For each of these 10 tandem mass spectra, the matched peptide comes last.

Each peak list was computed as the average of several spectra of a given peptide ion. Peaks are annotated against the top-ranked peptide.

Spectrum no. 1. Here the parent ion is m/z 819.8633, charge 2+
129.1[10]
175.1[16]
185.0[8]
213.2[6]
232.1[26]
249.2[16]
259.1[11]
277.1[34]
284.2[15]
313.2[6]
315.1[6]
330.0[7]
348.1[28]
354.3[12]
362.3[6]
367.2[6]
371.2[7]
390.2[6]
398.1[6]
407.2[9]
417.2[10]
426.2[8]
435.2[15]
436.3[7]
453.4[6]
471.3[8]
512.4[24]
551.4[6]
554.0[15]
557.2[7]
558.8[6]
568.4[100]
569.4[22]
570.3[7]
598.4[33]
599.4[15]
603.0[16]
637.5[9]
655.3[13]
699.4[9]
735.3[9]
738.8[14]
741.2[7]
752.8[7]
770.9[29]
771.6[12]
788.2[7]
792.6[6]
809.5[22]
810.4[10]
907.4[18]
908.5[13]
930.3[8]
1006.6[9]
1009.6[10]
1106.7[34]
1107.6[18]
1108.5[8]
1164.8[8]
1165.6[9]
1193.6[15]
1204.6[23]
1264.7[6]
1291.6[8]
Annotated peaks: y1+ +R = 175.1, y4+ +PAK = 471.3, y5+ +P = 568.4, y6+ +S(+79.97) = 735.3, y8+ +GD = 907.4, y9+ +V = 1006.6, y11+ +PT = 1204.6, y11++ = 603.0, y12+ +S = 1291.6, b2+ +M(+15.99)E = 277.1, b3+ +A = 348.1, b4+ +S = 435.2, y4-H2O+ = 453.4, y5-NH3+ = 551.4, y6-H3PO4+ = 637.5, y8-H3PO4+ = 809.5, y10-H3PO4+ = 1009.6, y11-H3PO4+ = 1106.7, y11-H3PO4++ = 554.0, y12-H3PO4+ = 1193.6, y13-H3PO4+ = 1264.7, b2-H2O+ = 259.1, b4-H2O+ = 417.2, a2+ = 249.2, a4+ = 407.2, prec-H3PO4++ = 770.9, y5+ isotope = 569.4, y8-H3PO4+ isotope = 810.4
Candidates: {"M(+15.99)EASPTVGDS(+79.97)PPAKR": "99%"}
PTMs: oxidation on M1 and phosphorylation on S10; Explained intensity: 58%

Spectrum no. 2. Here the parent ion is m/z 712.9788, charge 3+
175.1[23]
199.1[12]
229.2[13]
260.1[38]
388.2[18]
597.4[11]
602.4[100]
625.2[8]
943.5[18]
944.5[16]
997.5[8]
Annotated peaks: y1+ +R = 175.1, y6+ = 602.4, y9+ +NNL = 943.5, b2+ +MQ = 260.1, b3+ +Q = 388.2, y2-NH3+ = 229.2, y10-NH3+ = 997.5
Candidates: {"MQQAM(+15.99)M(+15.99)ANNAANNLPDGSAR": "90%"}
PTMs: oxidation on M5 and oxidation on M6; Explained intensity: 82%

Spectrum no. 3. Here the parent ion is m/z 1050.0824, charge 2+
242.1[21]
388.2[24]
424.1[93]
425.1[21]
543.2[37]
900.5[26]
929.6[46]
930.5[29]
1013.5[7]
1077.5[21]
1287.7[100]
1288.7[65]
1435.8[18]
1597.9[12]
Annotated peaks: y3+ +LQK = 388.2, y8+ = 930.5, y9+ +F = 1077.5, y11+ +PL = 1287.7, y13+ +YF = 1597.9, y15++ +PY = 929.6, b2+ +LK = 242.1, y11+ isotope = 1288.7
Candidates: {"LKPYYFPLFVTENVLQK": "90%"}
PTMs: none; Explained intensity: 61%

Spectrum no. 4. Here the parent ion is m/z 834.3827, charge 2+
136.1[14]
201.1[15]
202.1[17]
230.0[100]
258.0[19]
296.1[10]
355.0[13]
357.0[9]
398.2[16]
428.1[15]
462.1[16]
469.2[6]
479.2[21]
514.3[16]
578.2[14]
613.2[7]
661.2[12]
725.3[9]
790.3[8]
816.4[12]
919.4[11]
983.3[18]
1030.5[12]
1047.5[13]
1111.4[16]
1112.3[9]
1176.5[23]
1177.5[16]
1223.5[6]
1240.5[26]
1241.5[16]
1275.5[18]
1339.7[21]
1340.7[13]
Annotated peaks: y4+ = 479.2, y5+ +V = 578.2, y6+ +F = 725.3, y8+ +EE = 983.3, y9+ +Q = 1111.4, y10+ +E = 1240.5, y11+ +V = 1339.7, b2+ +ND = 230.0, b4+ +VV = 428.1, y4-NH3+ = 462.1, y10-NH3+ = 1223.5, a2+ = 202.1, y9+ isotope = 1112.3, y10+ isotope = 1241.5, y11+ isotope = 1340.7
Candidates: {"NDVVEQEEFVQGM(+15.99)K": "99%"}
PTMs: oxidation on M13; Explained intensity: 56%

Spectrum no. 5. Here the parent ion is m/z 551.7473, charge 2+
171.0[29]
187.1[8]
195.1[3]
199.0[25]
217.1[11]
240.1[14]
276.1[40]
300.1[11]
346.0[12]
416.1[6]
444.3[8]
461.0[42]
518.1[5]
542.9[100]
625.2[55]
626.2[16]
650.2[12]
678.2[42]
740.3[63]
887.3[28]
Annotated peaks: y2+ +EK = 276.1, y5+ +AFM = 625.2, y6+ +D = 740.3, y7+ +F = 887.3, y7++ = 444.3, b2-NH3+ = 199.0, b3-NH3+ = 346.0, b4-NH3+ = 461.0, b6-H2O+ = 678.2, prec-H2O++ = 542.9, y5+ isotope = 626.2
Candidates: {"QSFDAFMEK": "99%"}
PTMs: none; Explained intensity: 82%

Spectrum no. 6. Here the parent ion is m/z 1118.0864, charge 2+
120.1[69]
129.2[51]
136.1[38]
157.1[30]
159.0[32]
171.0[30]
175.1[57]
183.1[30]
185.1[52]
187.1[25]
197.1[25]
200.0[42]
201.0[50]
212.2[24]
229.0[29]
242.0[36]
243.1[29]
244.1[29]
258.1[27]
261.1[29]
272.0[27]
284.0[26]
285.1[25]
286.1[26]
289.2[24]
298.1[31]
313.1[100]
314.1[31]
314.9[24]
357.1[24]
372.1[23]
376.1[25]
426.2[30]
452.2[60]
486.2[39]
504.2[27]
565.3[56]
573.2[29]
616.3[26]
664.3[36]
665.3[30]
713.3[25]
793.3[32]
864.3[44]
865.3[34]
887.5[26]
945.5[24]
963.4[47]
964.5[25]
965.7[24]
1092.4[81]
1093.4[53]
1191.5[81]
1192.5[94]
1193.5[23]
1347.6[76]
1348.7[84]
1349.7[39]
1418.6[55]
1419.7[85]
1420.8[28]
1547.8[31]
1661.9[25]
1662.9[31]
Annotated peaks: y1+ +R = 175.1, y2+ +N = 289.2, y3+ +Y = 452.2, y4+ +I = 565.3, y5+ +V = 664.3, y6+ +E = 793.3, y7+ +A = 864.3, y8+ +V = 963.4, y9+ +E = 1092.4, y10+ +V = 1191.5, y12+ +GV = 1347.6, y13+ +A = 1418.6, y14+ +Q(+0.98) = 1547.8, y15+ +D = 1662.9, b2+ +LA = 185.1, b3+ +Q = 313.1, b4+ +L = 426.2, b5+ +F = 573.2, y2-NH3+ = 272.0, a2+ = 157.1, b9+ or y8-H2O+ = 945.5, immonium F = 120.1, immonium Y = 136.1, y8+ isotope = 964.5, y9+ isotope = 1093.4
Candidates: {"LAQLFDQ(+0.98)AGVVEVAEVIYNR": "99%"}
PTMs: deamidation on Q7; Explained intensity: 47%

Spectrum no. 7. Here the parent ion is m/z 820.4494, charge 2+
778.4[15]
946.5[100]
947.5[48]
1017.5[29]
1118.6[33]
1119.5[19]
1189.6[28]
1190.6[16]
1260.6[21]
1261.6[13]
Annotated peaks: y8+ = 778.4, y10+ +PA = 946.5, y11+ +A = 1017.5, y12+ +T = 1118.6, y13+ +A = 1189.6, y14+ +A = 1260.6, y10+ isotope = 947.5, y12+ isotope = 1119.5, y13+ isotope = 1190.6, y14+ isotope = 1261.6
Candidates: {"PGPGAAATAPAPAPVAARP": "90%"}
PTMs: none; Explained intensity: 100%

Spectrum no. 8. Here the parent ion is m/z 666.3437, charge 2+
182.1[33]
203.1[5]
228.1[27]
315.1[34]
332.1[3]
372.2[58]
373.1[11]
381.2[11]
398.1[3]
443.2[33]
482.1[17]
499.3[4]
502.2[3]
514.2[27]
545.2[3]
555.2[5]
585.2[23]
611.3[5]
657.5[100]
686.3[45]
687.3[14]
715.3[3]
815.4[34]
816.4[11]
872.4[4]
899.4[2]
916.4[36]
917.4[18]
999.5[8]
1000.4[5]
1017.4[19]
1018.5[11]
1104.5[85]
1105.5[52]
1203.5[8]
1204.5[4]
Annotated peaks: y4+ = 372.2, y5+ +A = 443.2, y6+ +A = 514.2, y7+ +A = 585.2, y8+ +T = 686.3, y9+ +E = 815.4, y10+ +T = 916.4, y12+ +ST = 1104.5, y13+ +V = 1203.5, b2+ +QV = 228.1, y10-NH3+ = 899.4, b4-H2O+ = 398.1, b5-H2O+ = 499.3, b9-NH3+ = 872.4, y3+ or b3+ = 315.1, y11-H2O+ or b11-H2O+ = 999.5, y11+ or b11+ = 1017.4, prec-H2O++ = 657.5, y4+ isotope = 373.1, y8+ isotope = 687.3, y9+ isotope = 816.4, y10+ isotope = 917.4, y12+ isotope = 1105.5, y13+ isotope = 1204.5
Candidates: {"QVSTTETAAAGPAK": "99%"}
PTMs: none; Explained intensity: 86%

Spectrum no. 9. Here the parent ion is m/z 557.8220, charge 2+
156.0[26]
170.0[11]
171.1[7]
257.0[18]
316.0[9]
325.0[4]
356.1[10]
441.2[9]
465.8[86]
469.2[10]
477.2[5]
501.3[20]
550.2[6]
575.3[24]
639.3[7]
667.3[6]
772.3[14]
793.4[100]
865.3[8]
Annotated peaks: y5+ = 575.3, y7+ +FA = 793.4, y8++ +H = 465.8, y9++ +A = 501.3, b4+ = 469.2, b6+ +AV = 639.3, a4+ = 441.2
Candidates: {"LAHFAVITSR": "99%"}
PTMs: none; Explained intensity: 68%

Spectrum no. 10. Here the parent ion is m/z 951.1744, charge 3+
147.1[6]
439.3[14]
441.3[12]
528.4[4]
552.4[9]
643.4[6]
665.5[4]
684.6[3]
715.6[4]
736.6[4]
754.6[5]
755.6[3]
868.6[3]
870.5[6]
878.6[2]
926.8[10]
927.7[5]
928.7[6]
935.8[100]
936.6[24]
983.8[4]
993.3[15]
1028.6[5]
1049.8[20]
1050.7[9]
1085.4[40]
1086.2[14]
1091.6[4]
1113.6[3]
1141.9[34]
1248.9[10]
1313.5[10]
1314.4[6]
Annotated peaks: y1+ +K = 147.1, y3+ +FF = 441.3, y5+ +SD = 643.4, y7+ +LN = 870.5, y9+ +SA = 1028.6, y17++ = 935.8, y18++ +D = 993.3, y19++ +I = 1049.8, y20++ +A = 1085.4, y21++ +L = 1141.9, y23++ +TL = 1248.9, y24++ +E = 1313.5, b7+ = 754.6, y17-H2O++ = 926.8, b4-H2O+ = 439.3, b5-H2O+ = 552.4, b6-H2O+ = 665.5, b7-H2O+ = 736.6, b7+ isotope = 755.6
Candidates: {"LIETLLAIDPSDRLTATSALNSDFFK": "90%"}
PTMs: none; Explained intensity: 77%

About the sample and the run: This one is from Zea mays. Precursors were fragmented using HCD. Fragment tolerance: 0.5 m/z.